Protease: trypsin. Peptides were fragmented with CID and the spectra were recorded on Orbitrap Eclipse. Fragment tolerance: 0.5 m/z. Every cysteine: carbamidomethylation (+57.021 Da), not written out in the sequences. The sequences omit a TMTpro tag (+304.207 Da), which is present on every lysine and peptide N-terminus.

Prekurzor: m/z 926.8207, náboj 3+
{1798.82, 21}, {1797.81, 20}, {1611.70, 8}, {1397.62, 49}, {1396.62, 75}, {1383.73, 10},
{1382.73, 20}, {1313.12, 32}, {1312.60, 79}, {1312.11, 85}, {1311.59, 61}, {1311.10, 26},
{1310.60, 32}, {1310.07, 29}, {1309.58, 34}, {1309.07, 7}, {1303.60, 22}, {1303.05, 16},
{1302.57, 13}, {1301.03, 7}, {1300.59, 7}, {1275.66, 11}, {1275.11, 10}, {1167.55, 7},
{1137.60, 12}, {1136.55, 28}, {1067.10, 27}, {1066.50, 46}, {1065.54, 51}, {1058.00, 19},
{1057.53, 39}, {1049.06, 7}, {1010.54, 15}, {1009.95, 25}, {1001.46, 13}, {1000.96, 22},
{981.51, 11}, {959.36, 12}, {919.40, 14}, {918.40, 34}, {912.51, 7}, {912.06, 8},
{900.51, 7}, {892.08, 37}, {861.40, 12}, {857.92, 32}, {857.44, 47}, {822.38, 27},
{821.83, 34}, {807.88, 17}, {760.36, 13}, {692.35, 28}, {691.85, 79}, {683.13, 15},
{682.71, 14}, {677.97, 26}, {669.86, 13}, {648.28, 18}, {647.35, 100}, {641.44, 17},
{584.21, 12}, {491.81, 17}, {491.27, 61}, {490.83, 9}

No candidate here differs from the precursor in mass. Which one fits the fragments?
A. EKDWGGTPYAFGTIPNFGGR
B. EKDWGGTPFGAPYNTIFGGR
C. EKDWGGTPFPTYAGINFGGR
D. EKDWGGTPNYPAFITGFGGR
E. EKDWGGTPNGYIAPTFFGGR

Candidate A, EKDWGGTPYAFGTIPNFGGR. For the b and y ions, the match counts are 22 for A, 12 for B, 12 for C, 11 for D and 11 for E.

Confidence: very strong
Peaks accounted for:
* 491.27 = b3(2+)
* 584.21 = b4(2+)
* 641.44 = b6(2+) or y12-H2O(2+)
* 647.35 = y6
* 648.28 = y6 M+1
* 691.85 = b7(2+)
* 760.36 = y7
* 821.83 = b9(2+)
* 857.44 = b10(2+)
* 861.40 = y8
* 900.51 = y9-H2O
* 918.40 = y9
* 919.40 = y9 M+1
* 959.36 = b12(2+)
* 981.51 = b3
* 1000.96 = b13-H2O(2+)
* 1009.95 = b13(2+)
* 1057.53 = b14-H2O(2+)
* 1065.54 = y10
* 1136.55 = y11
* 1137.60 = y11 M+1
* 1167.55 = b4
* 1303.05 = b19(2+)
* 1382.73 = b7
* 1383.73 = b7 M+1
* 1396.62 = y13
* 1397.62 = y13 M+1
* 1611.70 = y16
* 1797.81 = y17
* 1798.82 = y17 M+1